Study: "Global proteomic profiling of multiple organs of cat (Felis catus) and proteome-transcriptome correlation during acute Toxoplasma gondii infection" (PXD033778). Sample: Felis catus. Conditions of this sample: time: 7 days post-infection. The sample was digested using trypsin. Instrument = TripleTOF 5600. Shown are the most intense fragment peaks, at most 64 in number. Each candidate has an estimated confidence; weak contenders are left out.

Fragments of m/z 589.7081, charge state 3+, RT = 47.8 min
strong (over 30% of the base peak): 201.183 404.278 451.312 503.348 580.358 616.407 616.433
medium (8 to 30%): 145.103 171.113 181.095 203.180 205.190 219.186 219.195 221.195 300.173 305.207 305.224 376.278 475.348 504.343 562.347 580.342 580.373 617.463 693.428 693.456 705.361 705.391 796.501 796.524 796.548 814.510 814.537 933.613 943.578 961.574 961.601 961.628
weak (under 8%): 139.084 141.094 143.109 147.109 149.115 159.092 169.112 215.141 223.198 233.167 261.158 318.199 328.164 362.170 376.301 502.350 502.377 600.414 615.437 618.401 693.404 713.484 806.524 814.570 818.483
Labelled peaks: 261.158 int(FI), 404.278 b1+, 451.312 y1+, 475.348 a2+, 503.348 b2+, 562.347 y2-H2O+, 580.358 y2+, 616.433 b3+, 713.484 b4+, 796.524 b5-H2O+, 806.524 y4+, 814.537 b5+, 943.578 b6-H2O+, 961.601 b6+
Likeliest peptide: [iTRAQ8plex]-VVLPTFILEK[iTRAQ8plex] (99%)
Formula: C71[13C]14H143N17[15N]2O20; Theoretical neutral mass: 1766.1167 Da; Share of listed intensity explained: 44%; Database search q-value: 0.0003; Measured neutral mass: 1766.102 Da